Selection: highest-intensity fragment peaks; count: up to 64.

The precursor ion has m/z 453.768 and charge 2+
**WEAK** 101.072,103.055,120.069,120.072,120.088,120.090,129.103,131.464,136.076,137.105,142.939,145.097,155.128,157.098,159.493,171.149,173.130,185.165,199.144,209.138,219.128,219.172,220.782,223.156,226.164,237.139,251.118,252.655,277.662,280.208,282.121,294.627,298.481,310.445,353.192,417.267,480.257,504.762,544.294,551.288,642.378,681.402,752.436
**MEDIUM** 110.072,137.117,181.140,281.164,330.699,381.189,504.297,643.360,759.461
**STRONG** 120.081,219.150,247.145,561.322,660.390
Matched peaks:
181.140	y1 +R[Label:13C(6)]
280.208	y2 +V
417.267	y3 +H
504.297	y4 +S
252.655	y4^2
561.322	y5 +G
281.164	y5^2
660.390	y6 +V
330.699	y6^2
759.461	y7 +V
247.145	b2 +FV
544.294	y5-NH3
642.378	y6-H2O
643.360	y6-NH3
219.150	a2
129.103	VG-CO internal
157.098	VG internal
171.149	VV-CO internal
199.144	VV internal
282.121	GSH internal
381.189	VGSH internal
110.072	imm. H
120.081	imm. F
Best match: FVVGSHVR[Label:13C(6)] (secure)
PTMs: a heavy SILAC label on R8
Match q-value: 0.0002
From protein: DNA replication licensing factor MCM2 (MCM2, P49736)
Taxon: Homo sapiens
Neutral mass: 905.521 Da
Stretches of unproven order: none

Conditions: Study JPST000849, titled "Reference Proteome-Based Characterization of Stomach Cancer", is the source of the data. The sample is from Homo sapiens. Recorded for this sample: strain: SNU-16; material: cells; health: stomach cancer; fraction: fraction 6. Proteolysis: trypsin. Fragment spectra were generated by HCD and measured on Q Exactive.